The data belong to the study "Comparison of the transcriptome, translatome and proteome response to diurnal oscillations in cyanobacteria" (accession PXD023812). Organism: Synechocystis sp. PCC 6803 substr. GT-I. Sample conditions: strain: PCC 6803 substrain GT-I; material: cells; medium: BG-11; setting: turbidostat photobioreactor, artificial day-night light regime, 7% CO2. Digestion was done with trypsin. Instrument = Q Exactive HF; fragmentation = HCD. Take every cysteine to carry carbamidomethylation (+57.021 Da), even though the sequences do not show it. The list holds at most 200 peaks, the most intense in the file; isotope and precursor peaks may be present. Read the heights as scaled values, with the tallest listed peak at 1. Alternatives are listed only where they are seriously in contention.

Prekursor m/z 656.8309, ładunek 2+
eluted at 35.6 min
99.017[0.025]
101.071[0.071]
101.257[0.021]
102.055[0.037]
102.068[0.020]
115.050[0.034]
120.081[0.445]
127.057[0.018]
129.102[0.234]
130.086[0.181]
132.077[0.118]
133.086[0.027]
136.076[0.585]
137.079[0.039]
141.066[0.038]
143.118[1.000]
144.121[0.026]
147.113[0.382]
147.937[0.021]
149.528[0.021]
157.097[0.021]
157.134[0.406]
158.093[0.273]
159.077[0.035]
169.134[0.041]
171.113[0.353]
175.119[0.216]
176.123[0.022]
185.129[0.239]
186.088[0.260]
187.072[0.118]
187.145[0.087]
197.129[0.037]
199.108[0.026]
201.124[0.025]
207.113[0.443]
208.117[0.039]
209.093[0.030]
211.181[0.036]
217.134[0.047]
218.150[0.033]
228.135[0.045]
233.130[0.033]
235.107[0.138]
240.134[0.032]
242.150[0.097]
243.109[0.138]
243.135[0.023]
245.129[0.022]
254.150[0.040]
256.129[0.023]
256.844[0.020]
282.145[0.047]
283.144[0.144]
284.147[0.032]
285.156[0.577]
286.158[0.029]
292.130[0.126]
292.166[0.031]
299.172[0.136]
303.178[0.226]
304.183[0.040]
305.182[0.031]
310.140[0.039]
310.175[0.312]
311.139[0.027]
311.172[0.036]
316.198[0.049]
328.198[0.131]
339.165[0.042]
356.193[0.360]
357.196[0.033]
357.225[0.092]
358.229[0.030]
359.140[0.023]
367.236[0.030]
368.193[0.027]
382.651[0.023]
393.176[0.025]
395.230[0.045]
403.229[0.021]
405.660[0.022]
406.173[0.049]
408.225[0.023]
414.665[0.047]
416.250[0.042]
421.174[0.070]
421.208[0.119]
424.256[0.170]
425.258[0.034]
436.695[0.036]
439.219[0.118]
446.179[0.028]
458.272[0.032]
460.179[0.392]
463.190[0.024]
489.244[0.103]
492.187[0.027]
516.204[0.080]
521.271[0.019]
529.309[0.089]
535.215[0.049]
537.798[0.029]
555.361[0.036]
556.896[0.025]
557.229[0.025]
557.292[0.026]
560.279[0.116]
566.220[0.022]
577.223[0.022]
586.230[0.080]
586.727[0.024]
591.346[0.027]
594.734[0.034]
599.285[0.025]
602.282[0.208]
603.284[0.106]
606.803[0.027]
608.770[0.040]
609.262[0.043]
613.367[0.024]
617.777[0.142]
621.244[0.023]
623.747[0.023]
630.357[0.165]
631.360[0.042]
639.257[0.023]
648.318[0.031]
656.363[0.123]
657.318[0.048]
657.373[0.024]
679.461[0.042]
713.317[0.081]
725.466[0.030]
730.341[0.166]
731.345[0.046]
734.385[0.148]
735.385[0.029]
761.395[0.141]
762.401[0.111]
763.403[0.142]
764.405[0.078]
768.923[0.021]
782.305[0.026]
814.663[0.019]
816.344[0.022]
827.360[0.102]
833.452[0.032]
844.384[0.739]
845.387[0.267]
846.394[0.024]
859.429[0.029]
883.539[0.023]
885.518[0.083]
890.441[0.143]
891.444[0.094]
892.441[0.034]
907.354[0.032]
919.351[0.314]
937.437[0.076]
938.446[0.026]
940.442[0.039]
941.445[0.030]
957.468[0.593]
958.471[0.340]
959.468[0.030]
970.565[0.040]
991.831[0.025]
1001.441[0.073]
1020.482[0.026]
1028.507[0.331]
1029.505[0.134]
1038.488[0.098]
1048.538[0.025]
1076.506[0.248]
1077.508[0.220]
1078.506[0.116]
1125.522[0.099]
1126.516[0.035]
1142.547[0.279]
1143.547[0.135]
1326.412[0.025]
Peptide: GLNALNQYEYK 0.99
Monoisotopic mass: 1311.6459 Da | Error: +1.0 ppm | Share of listed intensity explained: 55% | Bond coverage: 9 of 10 | Source protein: Bacterioferritin BfrB (bfrB, P73287) | Protein positions: 36-46 | Species: Synechocystis sp. | Measured neutral mass: 1311.647 Da | Order taken from the database: G1-L2
Peaks accounted for:
143.118	a_2
844.384	y_6
957.468	y_7
136.076	Y immonium
285.156	b_3
157.134	int(AL-CO)
147.113	y_1
356.193	b_4
171.113	b_2
958.471	y_7+i
1028.507	y_8
310.175	y_2
1142.547	y_9
158.093	int(NA-CO)
845.387	y_6+i
186.088	int(NA)
185.129	int(AL)
129.102	y_1-H2O
602.282	y_4
130.086	y_1-NH3
730.341	y_5
243.109	int(NQ)
299.172	int(LNA)
1143.547	y_9+i
1029.505	y_8+i
328.198	a_4
292.130	int(QY)
421.208	y_3-H2O
439.219	y_3
603.284	y_4+i
827.360	y_6-NH3
1125.522	y_9-NH3
713.317	y_5-NH3
101.071	Q immonium
421.174	int(QYE)
535.215	int(NQYE)
406.173	int(NQY)
731.345	y_5+i
228.135	int(LN)
339.165	b_4-NH3
137.079	Y immonium+i
940.442	y_7-NH3
102.055	E immonium
1126.516	y_9-NH3+i
357.196	b_4+i
648.318	precursor-NH3(2+)
292.166	y_2-H2O
941.445	y_7-NH3+i
959.468	y_7+2i
286.158	b_3+i
144.121	a_2+i
846.394	y_6+2i